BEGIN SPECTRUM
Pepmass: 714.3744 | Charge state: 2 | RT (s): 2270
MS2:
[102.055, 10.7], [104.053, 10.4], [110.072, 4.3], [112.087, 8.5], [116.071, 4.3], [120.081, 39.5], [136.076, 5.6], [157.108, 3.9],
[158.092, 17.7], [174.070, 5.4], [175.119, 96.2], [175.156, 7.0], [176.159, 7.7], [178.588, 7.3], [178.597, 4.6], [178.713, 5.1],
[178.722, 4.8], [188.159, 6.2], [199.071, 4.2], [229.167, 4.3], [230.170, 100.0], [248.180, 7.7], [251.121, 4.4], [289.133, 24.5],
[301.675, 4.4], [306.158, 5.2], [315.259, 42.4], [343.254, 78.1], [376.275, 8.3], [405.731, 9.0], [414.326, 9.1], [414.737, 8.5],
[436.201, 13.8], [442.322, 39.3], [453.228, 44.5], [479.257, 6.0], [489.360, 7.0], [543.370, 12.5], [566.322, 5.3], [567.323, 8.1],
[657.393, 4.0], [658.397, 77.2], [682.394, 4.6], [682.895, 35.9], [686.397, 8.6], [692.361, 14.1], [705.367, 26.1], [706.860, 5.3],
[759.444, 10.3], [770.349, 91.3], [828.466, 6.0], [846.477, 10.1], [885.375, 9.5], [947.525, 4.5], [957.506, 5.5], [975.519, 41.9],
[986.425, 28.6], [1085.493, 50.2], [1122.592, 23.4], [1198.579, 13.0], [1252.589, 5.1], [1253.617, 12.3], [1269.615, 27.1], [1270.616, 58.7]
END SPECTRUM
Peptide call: [TMT6plex]-LVTDTSEFMR - firm
Mods: a TMT 6/10/11-plex tag on the N-terminus; Chemical formula: C59[13C]4H103N14[15N]O20S; Calculated monoisotopic mass: 1426.7329 Da; Precursor error: +0.9 ppm; Bonds covered: 9 of 9; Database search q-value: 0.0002; From protein: Serine/threonine protein kinase (DQK91_17590, A0A6P1ZDN5); Taxon: Oceanidesulfovibrio marinus; Neutral mass: 1426.734 Da; Order taken from the database: none
Peaks accounted for: imm(E) 102.06, imm(M) 104.05, imm(R-NH3) 112.09, imm(F) 120.08, y1-H2O 157.11, y1-NH3 158.09, y1 175.12, intact tag 230.17, y2-NH3 289.13, y2 306.16, a1 315.26, b1 343.25, a2 414.33, y3-NH3 436.20, b2 442.32, y3 453.23, b3 543.37, b4 658.40, precursor-H2O++ 705.37, b5 759.44, y6 770.35, b6-H2O 828.47, b6 846.48, y7 885.38, a7 947.53, b7-H2O 957.51, b7 975.52, y8 986.43, y9 1085.49, b8 1122.59, b9 1253.62

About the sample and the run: The biological material was derived from Oceanidesulfovibrio marinus. Sample conditions: run type: fraction series; strain: CS1; material: cells. Peptides were produced with trypsin as the protease. MS/MS on Q Exactive Plus, fragmentation by HCD.